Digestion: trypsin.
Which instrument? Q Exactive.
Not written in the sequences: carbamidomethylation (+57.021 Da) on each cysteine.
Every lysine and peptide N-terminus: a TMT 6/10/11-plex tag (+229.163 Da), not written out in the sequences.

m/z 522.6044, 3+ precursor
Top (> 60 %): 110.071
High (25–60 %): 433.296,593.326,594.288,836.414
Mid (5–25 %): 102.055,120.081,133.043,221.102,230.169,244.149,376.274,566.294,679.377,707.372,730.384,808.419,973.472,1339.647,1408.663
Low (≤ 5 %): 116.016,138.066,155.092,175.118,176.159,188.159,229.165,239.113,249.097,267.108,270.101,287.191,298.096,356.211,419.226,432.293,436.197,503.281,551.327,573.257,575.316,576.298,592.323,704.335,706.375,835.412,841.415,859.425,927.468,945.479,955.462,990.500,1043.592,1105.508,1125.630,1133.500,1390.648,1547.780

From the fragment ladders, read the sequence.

The precursor m/z of 522.6044 at charge 3+ translates to a neutral mass of 1564.791 Da.

y ladder (C-terminus first), start = water + proton (19.018):
y1 376.274: +357.256 = K(+229.16)
y2 433.296: +57.022 = G
y3 593.326: +160.030 = C(+57.02)
y4 730.384: +137.058 = H
y5 859.425: +129.041 = E
Beyond the last y ion, up to the whole peptide (MH+): 706.37 = a gap, not read here

Reading from the N-terminal end, the b series starts at a proton (1.007):
b1 287.191: +286.184 = G with the terminal +229.16
b3 594.288: +307.097 = tentatively C(+57.02) + F, order unknown
b4 707.372: +113.084 = L/I
b5 836.414: +129.042 = E
b6 973.472: +137.058 = H
b7 1133.500: +160.028 = C(+57.02)
The whole peptide (MH+ - H2O) lies 414.29 above the last b ion, matching tentatively G + K(+229.16), order unknown

These steps get as far as G<307.097>LEHCGK, leaving the gaps open. I and L are not distinguished.

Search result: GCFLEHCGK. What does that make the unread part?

C[Carbamidomethyl]F accounts for the 307.097 gap (calc. 307.099).
Calculated mass 1564.790 Da; observed 1564.791 Da.

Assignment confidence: 99%
Annotated peaks:
mz,ion
110.071,imm. H
593.326,y(3)
433.296,y(2)
836.414,b(5)
594.288,b(3)
730.384,y(4)
707.372,b(4)
230.169,cleaved tag
120.081,imm. F
566.294,a(3)
808.419,a(5)
102.055,imm. E
973.472,b(6)
679.377,a(4)
376.274,y(1)
133.043,imm. C(cam)
298.096,HC internal
267.108,EH internal
249.097,EH-H2O internal
841.415,y(5)-H2O
859.425,y(5)
945.479,a(6)
419.226,a(2)
1105.508,a(7)
287.191,b(1)
576.298,y(3)-NH3
239.113,EH-CO internal
575.316,y(3)-H2O
270.101,HC-CO internal
955.462,b(6)-H2O
1133.500,b(7)